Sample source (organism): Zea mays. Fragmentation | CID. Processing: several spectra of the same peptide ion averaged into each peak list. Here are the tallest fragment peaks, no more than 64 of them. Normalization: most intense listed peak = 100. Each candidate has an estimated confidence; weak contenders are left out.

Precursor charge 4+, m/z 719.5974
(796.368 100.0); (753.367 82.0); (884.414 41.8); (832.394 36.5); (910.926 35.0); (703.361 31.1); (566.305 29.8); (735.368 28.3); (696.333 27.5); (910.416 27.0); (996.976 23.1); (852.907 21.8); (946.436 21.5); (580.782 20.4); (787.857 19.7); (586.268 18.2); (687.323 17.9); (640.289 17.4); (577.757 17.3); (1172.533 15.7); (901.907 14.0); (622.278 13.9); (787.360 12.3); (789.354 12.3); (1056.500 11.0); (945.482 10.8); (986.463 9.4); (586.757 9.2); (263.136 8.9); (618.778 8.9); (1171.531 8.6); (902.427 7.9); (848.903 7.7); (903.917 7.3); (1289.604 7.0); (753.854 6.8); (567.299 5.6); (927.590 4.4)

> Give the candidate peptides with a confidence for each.
SQISHSIMTADLSNTESQLEHFRPF 0.99

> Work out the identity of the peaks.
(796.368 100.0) [y13++]; (753.367 82.0) [b7]; (884.414 41.8) [b8]; (832.394 36.5) [y6]; (910.926 35.0) [y15++ isotope]; (703.361 31.1) [y5]; (566.305 29.8) [y4]; (735.368 28.3) [b7-H2O]; (696.333 27.5) [none]; (910.416 27.0) [y15++]; (996.976 23.1) [none]; (852.907 21.8) [y14++]; (946.436 21.5) [none]; (580.782 20.4) [y9++]; (787.857 19.7) [y13-NH3++]; (586.268 18.2) [b11++]; (687.323 17.9) [y11-NH3++]; (640.289 17.4) [b6]; (577.757 17.3) [b11-NH3++]; (1172.533 15.7) [none]; (901.907 14.0) [b17++]; (622.278 13.9) [b6-H2O]; (787.360 12.3) [y13-H2O++]; (789.354 12.3) [none]; (1056.500 11.0) [b10]; (945.482 10.8) [y7]; (986.463 9.4) [none]; (586.757 9.2) [none]; (263.136 8.9) [y2]; (618.778 8.9) [none]; (1171.531 8.6) [b11]; (902.427 7.9) [none]; (848.903 7.7) [none]; (903.917 7.3) [none]; (1289.604 7.0) [y10]; (753.854 6.8) [none]; (567.299 5.6) [y4 isotope]; (927.590 4.4) [none]

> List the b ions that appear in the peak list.
b6, b7, b8, b10, b11 and b17.

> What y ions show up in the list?
y2, y4, y5, y6, y7, y9, y10, y13, y14 and y15.